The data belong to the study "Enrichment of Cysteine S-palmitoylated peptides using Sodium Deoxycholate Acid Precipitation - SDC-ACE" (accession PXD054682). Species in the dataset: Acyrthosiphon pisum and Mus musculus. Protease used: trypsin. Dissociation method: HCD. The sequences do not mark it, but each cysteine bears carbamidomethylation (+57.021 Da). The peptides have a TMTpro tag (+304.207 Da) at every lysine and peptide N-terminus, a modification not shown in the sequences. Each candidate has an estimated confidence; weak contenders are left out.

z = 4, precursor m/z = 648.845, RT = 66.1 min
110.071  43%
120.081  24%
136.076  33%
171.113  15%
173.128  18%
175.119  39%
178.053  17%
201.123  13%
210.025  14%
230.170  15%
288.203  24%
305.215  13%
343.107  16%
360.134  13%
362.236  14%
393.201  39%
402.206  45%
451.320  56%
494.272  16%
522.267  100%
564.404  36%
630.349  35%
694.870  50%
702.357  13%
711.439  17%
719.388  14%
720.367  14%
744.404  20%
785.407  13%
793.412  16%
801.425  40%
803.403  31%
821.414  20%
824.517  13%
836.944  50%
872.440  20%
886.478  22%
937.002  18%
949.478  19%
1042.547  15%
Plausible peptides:
1. GCPTTVANVETVAVSPTICRR (very high, 99%)
Modified residues: only the fixed ones | Cleavages seen: 10 of 20 | Protein's organism: Mus musculus | Specificity: one end was not made by the enzyme
Peak assignments:
110.071  43% = unknown
120.081  24% = unknown
136.076  33% = unknown
171.113  15% = int VA
173.128  18% = int TV-CO
175.119  39% = y1
178.053  17% = unknown
201.123  13% = int TV
210.025  14% = unknown
230.170  15% = unknown
288.203  24% = unknown
305.215  13% = whole tag
343.107  16% = unknown
360.134  13% = unknown
362.236  14% = b1
393.201  39% = unknown
402.206  45% = unknown
451.320  56% = unknown
494.272  16% = a2
522.267  100% = b2
564.404  36% = unknown
630.349  35% = y11++
694.870  50% = y12++
702.357  13% = b4-H2O
711.439  17% = unknown
719.388  14% = unknown
720.367  14% = b4
744.404  20% = y13++
785.407  13% = y6-NH3
793.412  16% = unknown
801.425  40% = y14++
803.403  31% = b5-H2O
821.414  20% = b5
824.517  13% = unknown
836.944  50% = y15++
872.440  20% = y7-NH3
886.478  22% = y16++
937.002  18% = y17++
949.478  19% = unknown
1042.547  15% = y9-NH3